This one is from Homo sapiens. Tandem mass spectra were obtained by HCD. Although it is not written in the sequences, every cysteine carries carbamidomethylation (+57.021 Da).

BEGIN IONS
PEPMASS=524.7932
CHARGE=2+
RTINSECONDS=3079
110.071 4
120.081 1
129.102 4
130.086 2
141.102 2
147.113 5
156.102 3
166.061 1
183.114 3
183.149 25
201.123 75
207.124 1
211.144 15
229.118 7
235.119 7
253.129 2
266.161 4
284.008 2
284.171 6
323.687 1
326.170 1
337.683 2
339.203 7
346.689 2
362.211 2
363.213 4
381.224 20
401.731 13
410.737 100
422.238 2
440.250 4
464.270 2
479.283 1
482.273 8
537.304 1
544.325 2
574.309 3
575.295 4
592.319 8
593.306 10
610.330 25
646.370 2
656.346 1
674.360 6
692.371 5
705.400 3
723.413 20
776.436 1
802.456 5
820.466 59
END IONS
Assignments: {"y1": 147.113, "y2": 284.171, "y3": 381.224, "y4": 482.273, "y5": 610.330, "y6": 723.413, "y6 2+": 362.211, "y7": 820.466, "y7 2+": 410.737, "b2": 229.118, "b3": 326.170, "y1-H2O": 129.102, "y1-NH3": 130.086, "y2-H2O": 266.161, "y3-H2O": 363.213, "y5-H2O": 592.319, "y5-NH3": 593.306, "y6-H2O": 705.400, "y7-H2O": 802.456, "y7-H2O 2+": 401.731, "a2": 201.123, "IP-CO internal": 183.149, "PH-CO internal": 207.124, "IP internal": 211.144, "PH internal": 235.119, "PLQ internal": 339.203, "PLQT internal": 440.250, "PLQTP internal": 537.304, "PLQTPH internal": 674.360, "Imm-H": 110.071}
Peptide: DIPLQTPHK
Confidence: almost certain, 99%
Other candidates: -
Molecular formula: C47H77N13O14 | Mass error: +0.5 ppm | Bonds covered: 7 of 8 | Neutral mass: 1047.572 Da